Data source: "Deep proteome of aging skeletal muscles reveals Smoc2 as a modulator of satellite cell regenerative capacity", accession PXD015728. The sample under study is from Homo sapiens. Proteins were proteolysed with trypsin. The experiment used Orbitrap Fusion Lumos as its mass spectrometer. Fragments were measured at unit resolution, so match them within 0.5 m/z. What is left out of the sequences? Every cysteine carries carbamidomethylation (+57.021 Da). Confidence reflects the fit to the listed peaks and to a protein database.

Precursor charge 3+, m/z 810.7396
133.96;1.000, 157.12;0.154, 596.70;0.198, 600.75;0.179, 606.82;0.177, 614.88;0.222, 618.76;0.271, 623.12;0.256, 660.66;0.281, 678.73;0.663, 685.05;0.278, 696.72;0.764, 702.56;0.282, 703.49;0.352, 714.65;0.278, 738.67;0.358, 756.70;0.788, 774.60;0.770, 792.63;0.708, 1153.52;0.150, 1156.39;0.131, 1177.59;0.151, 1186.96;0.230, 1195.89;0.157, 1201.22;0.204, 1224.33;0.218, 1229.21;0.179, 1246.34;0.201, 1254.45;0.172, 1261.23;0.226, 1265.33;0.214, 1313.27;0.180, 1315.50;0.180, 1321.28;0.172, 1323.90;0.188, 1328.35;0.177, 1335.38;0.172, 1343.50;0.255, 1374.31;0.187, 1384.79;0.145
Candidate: VFAEKSQERPGNFYVSSESIR
Posterior probability: 0.60
Observed mass: 2429.197 Da
Peak identities:
133.96;1.000 <?>, 157.12;0.154 <y1-H2O>, 596.70;0.198 <?>, 600.75;0.179 <?>, 606.82;0.177 <?>, 614.88;0.222 <?>, 618.76;0.271 <?>, 623.12;0.256 <?>, 660.66;0.281 <?>, 678.73;0.663 <y12++>, 685.05;0.278 <?>, 696.72;0.764 <?>, 702.56;0.282 <?>, 703.49;0.352 <?>, 714.65;0.278 <?>, 738.67;0.358 <?>, 756.70;0.788 <y13++>, 774.60;0.770 <?>, 792.63;0.708 <?>, 1153.52;0.150 <?>, 1156.39;0.131 <?>, 1177.59;0.151 <?>, 1186.96;0.230 <?>, 1195.89;0.157 <?>, 1201.22;0.204 <y10>, 1224.33;0.218 <?>, 1229.21;0.179 <?>, 1246.34;0.201 <?>, 1254.45;0.172 <?>, 1261.23;0.226 <?>, 1265.33;0.214 <?>, 1313.27;0.180 <?>, 1315.50;0.180 <?>, 1321.28;0.172 <?>, 1323.90;0.188 <?>, 1328.35;0.177 <?>, 1335.38;0.172 <?>, 1343.50;0.255 <b12>, 1374.31;0.187 <?>, 1384.79;0.145 <?>